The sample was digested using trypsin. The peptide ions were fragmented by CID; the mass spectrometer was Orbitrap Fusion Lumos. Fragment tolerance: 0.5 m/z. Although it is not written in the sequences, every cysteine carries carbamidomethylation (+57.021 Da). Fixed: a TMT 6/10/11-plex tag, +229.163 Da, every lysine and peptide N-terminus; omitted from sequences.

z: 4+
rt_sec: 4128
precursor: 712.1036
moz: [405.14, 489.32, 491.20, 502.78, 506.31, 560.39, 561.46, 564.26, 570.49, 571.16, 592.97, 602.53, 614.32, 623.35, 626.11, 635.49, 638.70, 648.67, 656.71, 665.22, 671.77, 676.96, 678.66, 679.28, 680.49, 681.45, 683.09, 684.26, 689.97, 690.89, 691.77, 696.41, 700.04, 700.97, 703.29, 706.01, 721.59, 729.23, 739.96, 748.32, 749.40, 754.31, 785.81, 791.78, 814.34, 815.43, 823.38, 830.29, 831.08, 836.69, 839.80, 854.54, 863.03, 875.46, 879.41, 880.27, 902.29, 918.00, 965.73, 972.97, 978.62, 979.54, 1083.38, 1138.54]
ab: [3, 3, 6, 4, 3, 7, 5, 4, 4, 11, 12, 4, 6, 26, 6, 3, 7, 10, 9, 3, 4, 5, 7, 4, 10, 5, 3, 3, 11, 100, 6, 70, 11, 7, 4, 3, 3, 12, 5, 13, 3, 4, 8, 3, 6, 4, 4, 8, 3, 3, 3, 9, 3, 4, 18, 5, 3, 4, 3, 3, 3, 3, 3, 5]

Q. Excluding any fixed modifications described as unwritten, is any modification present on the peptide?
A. Yes, as follows: oxidation on M2.

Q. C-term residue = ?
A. The residue is arginine (R).

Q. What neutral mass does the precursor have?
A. 2844.385 Da, found by subtracting 1.00728 from the m/z and multiplying the difference by 4.

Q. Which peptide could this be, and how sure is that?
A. EM(+15.99)PPSDKTPLHCVMEVDTER
Certainty: firm, 99%

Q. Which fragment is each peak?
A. b12^3 623.35; y7 879.41; y6 748.32; b9^2 729.23; b14^3 or b4 700.04; y14^3 648.67; b13^3 656.71; b11^2 854.54; y9 1138.54; y7 M+1 880.27; b6 902.29; b2 506.31; y6 M+1 749.40; y3 405.14

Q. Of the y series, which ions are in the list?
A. y3, y6, y7, y9 and y14.